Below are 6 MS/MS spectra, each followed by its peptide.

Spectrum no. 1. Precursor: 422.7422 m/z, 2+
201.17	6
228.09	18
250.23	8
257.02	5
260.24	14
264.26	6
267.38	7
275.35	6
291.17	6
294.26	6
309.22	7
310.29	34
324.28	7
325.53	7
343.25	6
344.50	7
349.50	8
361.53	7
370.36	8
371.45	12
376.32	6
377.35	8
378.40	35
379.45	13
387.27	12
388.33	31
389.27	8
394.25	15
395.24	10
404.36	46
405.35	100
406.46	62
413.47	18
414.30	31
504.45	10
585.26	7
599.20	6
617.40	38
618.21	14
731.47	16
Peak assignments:
* 228.09 = b2
* 260.24 = y2
* 309.22 = y5^2
* 324.28 = b3-NH3
* 389.27 = y3
* 504.45 = y4
* 585.26 = b5
* 617.40 = y5
* 618.21 = y5 isotope
* 731.47 = y6
Leading candidate: INIDELK (strong) / LNVEEIK (very weak)
Another sequence also explains some of the peaks.
Mods: none
Calculated mass: 843.4702 Da

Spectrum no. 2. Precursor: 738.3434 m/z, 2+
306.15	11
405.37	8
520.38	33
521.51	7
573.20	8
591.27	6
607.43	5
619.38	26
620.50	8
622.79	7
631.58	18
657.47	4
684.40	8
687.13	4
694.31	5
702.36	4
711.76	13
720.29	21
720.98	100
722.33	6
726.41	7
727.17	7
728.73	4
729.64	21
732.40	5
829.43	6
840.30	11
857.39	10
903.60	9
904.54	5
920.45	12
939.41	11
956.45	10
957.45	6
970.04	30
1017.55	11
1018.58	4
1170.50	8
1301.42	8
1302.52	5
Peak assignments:
* 306.15 = y2
* 405.37 = y3
* 520.38 = y4
* 521.51 = y4 isotope
* 573.20 = b5
* 619.38 = y5
* 620.50 = y5 isotope
* 631.58 = y11^2
* 726.41 = b7-H2O
* 727.17 = b7-NH3
* 729.64 = prec-H2O^2
* 732.40 = y6
* 840.30 = b8-NH3
* 857.39 = b8
* 903.60 = y8
* 904.54 = y8 isotope
* 939.41 = b9-NH3
* 956.45 = b9
* 957.45 = b9 isotope
* 1017.55 = y9
* 1018.58 = y9 isotope
* 1170.50 = b11
Leading candidate: DVDENGNIVDVMR (very strong)
Mods: none
Calculated mass: 1474.6722 Da

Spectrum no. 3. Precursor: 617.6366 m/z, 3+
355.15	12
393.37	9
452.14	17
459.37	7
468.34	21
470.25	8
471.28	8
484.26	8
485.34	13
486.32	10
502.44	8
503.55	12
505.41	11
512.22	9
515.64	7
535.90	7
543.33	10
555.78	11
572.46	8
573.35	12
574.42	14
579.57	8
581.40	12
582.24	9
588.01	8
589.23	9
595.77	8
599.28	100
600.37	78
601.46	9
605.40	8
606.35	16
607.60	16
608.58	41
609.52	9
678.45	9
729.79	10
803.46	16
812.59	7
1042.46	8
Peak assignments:
* 393.37 = y3
* 589.23 = y5-H2O
* 678.45 = y6
* 729.79 = b13^2
* 803.46 = b14^2 or y14-H2O^2
* 812.59 = y14^2
* 1042.46 = b9
Leading candidate: NLIDLTNEEMADVFAR (strong)
Mods: none
Calculated mass: 1849.8880 Da

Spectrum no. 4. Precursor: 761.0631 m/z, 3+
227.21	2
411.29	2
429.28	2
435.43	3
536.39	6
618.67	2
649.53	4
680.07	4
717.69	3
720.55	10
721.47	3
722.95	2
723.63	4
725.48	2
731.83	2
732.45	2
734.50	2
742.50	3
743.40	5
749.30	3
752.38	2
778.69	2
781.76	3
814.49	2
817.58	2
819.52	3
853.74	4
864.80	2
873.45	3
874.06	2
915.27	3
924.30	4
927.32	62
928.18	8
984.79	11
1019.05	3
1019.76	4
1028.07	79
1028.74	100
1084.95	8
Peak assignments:
* 227.21 = b2
* 411.29 = b4-H2O
* 429.28 = b4
* 435.43 = y3
* 536.39 = y4
* 649.53 = y5
* 720.55 = y6
* 721.47 = y6 isotope
* 722.95 = b13-H2O^2
* 778.69 = y13^2
* 819.52 = y7
* 873.45 = b16^2
* 927.32 = y16^2
* 984.79 = y17^2
* 1019.05 = y18-H2O^2
* 1028.07 = y18^2
* 1084.95 = y19^2
Leading candidate: ILSDPEASENDKYVALTFLR (very strong)
Mods: none
Calculated mass: 2280.1638 Da

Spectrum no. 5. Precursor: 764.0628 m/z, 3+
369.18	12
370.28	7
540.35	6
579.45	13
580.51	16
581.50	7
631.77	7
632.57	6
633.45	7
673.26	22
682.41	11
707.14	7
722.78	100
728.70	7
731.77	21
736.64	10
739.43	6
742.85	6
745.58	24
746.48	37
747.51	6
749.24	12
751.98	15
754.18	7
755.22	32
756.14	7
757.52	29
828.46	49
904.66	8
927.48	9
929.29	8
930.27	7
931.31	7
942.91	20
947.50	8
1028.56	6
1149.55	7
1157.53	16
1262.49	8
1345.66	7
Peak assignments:
* 631.77 = b11^2
* 673.26 = b6-H2O or b12-H2O^2
* 682.41 = b12^2
* 722.78 = b13-H2O^2
* 731.77 = b13^2
* 739.43 = y7-H2O
* 742.85 = y14^2
* 757.52 = y7
* 828.46 = y8
* 927.48 = y9
* 1028.56 = y10
* 1149.55 = b10
* 1262.49 = b11
* 1345.66 = b12-H2O
Leading candidate: ITDFTIDDEVITVAPVIDDAK (strong)
Mods: none
Calculated mass: 2289.1628 Da

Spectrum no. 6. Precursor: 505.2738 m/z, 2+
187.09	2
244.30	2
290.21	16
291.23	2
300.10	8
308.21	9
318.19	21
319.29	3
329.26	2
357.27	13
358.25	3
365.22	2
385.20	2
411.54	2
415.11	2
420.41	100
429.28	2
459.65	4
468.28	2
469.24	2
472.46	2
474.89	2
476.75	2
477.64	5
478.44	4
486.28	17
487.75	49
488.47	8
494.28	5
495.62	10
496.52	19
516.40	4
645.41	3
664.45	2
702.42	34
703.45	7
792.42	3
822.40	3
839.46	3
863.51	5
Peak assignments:
* 290.21 = b3-H2O
* 308.21 = b3
* 329.26 = y3-NH3
* 365.22 = b4
* 420.41 = y8^2
* 476.75 = y9^2
* 494.28 = b5
* 496.52 = prec-H2O^2
* 516.40 = y5
* 645.41 = y6
* 664.45 = b7
* 702.42 = y7
* 703.45 = y7 isotope
* 792.42 = b8
* 822.40 = y8-NH3
* 839.46 = y8
* 863.51 = b9
Leading candidate: GLHGEGLQAK (very strong)
Mods: none
Calculated mass: 1008.5352 Da

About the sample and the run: The sample is from Bacteroides thetaiotaomicron. Bacteroides thetaiotaomicron strain 3731 was grown on seaweed-derived carrageenan or galactose as the sole carbon source, in triplicate. Soluble, secreted and membrane proteomes were enriched and analysed by LC-MS/MS to find proteins used in seaweed polysaccharide degradation. Cells harvested in mid-exponential phase; soluble proteome by sonication, then SDS-PAGE with 10 gel slices and trypsin digestion; nano-UPLC C18 reversed-phase on LTQ-Orbitrap. Digestion protease: trypsin. Spectra were acquired on LTQ Orbitrap Classic. MS2 resolution: low (0.5 m/z tolerance).